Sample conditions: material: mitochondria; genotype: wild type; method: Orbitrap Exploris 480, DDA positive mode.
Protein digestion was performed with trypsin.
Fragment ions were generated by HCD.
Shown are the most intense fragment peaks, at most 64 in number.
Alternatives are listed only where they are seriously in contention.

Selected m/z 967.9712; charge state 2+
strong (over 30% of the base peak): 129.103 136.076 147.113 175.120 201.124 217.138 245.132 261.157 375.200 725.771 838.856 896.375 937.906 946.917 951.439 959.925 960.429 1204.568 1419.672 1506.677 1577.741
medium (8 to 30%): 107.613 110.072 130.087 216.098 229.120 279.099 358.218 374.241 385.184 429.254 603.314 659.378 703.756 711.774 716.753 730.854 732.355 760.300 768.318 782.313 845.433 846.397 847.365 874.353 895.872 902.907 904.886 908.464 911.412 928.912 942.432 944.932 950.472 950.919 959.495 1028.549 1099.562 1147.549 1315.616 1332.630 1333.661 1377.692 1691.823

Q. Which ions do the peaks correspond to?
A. y1 +R (175.120); y3 +AE (375.200); y6 +EEV (732.355); y8 +NI (959.495); y10 +GM (1147.549); y11 +G (1204.568); y13 +SQ (1419.672); y14 +S (1506.677); y15 +A (1577.741); b2 +MI (245.132); b3 +I (358.218); b4 +A (429.254); b6 +SS (603.314); b9 +QGG (845.433); b13 (1332.630); b13-NH3 (1315.616); a2 (217.138)

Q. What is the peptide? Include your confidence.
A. MIIASSQGGMNIEEVAER, probability 0.99